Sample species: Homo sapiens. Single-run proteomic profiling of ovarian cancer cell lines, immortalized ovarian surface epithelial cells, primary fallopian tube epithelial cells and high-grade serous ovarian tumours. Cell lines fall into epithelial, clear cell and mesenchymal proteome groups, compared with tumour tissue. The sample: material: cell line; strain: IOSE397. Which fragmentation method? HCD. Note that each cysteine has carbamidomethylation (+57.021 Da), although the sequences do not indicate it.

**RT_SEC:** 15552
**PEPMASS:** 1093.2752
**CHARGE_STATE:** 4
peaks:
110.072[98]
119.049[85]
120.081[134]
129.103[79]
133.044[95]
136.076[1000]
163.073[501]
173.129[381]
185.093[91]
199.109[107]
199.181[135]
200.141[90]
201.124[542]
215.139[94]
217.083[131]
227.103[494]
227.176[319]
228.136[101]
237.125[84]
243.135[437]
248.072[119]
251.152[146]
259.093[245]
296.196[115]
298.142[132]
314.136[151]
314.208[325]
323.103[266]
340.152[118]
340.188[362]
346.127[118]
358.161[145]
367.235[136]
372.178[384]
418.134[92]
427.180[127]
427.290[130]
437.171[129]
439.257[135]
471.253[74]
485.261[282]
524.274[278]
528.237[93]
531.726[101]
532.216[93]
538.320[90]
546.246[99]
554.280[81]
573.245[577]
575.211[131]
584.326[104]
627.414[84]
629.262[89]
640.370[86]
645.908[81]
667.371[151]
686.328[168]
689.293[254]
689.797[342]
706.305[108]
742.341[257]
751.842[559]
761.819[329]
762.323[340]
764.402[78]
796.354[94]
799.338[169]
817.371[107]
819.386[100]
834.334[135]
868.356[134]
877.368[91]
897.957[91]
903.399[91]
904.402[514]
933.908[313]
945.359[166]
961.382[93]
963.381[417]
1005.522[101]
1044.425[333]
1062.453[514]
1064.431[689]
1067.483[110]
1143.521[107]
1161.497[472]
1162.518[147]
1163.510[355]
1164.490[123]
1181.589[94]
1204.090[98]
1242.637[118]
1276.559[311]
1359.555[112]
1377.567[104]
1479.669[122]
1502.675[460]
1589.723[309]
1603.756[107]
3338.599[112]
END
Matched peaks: 163.073 [y2 +SG], 323.103 [y3 +C], 573.245 [y5 +HL], 686.328 [y6 +L], 817.371 [y7 +M], 904.402 [y8 +S], 1064.431 [y9 +C], 1163.510 [y10 +V], 1502.675 [y13 +PEL], 751.842 [y13(2+)], 1589.723 [y14 +S], 201.124 [b2 +SL], 546.246 [b5 +SEE], 834.334 [b7 +CQ], 963.381 [b8 +E], 1062.453 [b9 +V], 1161.497 [b10 +V], 1276.559 [b11 +D], 1377.567 [b12 +T], 528.237 [b5-H2O], 945.359 [b8-H2O], 1044.425 [b9-H2O], 1143.521 [b10-H2O], 1359.555 [b12-H2O], 173.129 [a2], 185.093 [internal SP], 199.109 [internal PE-CO], 199.181 [internal IL-CO], 215.139 [internal LE-CO], 217.083 [internal SE], 227.103 [internal PE], 227.176 [internal IL], 243.135 [internal LE], 248.072 [internal CS], 251.152 [internal LH], 259.093 [internal EE], 296.196 [internal SIL-H2O], 314.136 [internal SPE], 314.208 [internal SIL], 340.152 [internal EEV-H2O], 340.188 [internal PEL], 346.127 [internal SEE], 358.161 [internal EEV], 372.178 [internal LEE], 427.290 [internal ILSI], 437.171 [internal DTYG], 439.257 [internal PELV], 485.261 [internal LLEE], 110.072 [imm. H], 133.044 [imm. C(cam)], 136.076 [imm. Y]
Proposed peptide: SLSEECQEVVDTYGSSILSILLEEVSPELVCSMLHLCSG (0.90)
PTMs: only the fixed ones | Theoretical neutral mass: 4369.0361 Da | Precursor mass error: +8.1 ppm | Intensity explained: 69% | From protein: Prosaposin (PSAP, P07602) | Protein positions: 352-390 | Organism: Homo sapiens | Residues the ladder does not order: S1-L2, S3-E5, C6-Q7, Y13-V25, P27-L29, H35-L36, S38-G39